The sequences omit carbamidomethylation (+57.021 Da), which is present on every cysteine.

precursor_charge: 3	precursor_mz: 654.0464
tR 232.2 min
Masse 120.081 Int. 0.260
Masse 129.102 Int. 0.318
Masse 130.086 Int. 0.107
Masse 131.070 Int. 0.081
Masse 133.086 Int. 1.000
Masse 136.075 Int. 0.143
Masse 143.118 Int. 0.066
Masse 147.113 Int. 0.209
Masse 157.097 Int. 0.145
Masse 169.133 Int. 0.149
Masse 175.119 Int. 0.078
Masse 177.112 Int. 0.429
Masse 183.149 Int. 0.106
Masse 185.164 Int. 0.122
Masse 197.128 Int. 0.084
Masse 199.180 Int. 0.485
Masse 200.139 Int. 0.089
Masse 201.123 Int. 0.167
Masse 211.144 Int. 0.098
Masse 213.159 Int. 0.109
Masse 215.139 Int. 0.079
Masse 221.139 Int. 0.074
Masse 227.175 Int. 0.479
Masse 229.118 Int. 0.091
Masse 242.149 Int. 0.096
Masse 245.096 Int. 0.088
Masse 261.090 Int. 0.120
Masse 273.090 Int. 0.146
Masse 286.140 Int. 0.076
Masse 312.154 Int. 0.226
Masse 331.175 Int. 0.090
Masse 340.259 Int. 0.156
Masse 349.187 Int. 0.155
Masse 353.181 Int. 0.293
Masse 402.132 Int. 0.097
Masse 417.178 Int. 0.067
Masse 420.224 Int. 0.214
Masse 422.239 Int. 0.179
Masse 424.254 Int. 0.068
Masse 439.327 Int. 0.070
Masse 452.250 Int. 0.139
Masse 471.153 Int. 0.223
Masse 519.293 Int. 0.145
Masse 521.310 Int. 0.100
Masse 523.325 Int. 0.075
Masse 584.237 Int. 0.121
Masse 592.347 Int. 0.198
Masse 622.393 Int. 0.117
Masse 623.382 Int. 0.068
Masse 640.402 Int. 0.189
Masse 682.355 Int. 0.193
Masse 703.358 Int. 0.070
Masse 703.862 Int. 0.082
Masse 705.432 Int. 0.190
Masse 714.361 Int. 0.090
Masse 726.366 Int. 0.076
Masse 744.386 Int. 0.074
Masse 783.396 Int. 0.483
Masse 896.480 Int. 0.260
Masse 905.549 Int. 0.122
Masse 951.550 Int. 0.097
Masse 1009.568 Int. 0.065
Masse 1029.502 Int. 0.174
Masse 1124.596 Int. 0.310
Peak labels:
y1-H2O+	129.102
y1-NH3+	130.086
immonium Y	136.075
y1+	147.113
a2+	199.180
b2+	227.175
internal PVD	312.154
y2-H2O+	331.175
b3+	340.259
y2+	349.187
y3+	420.224
b4+	439.327
y4+	519.293
b6-H2O+	622.393
b6+	640.402
y5+	682.355
y6+	783.396
y7+	896.480
b9+	951.550
y8+	1009.568
y9+	1124.596
Best match: LLIVSNPVDILTYVAW(+15.99)K
Confidence: 0.75
Other possibilities: LIIVSNPVDILTYVAW(+15.99)K, probability 0.15
These differ only by I and L, which have the same mass.
Precursor neutral mass: 1959.117 Da

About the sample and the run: The biological material was derived from Homo sapiens. Experimental condition: strain: SUM159; material: cancer cells; resistance: MZ1-resistant; extract: total proteome. Cleavage enzyme: trypsin. Fragmented by HCD.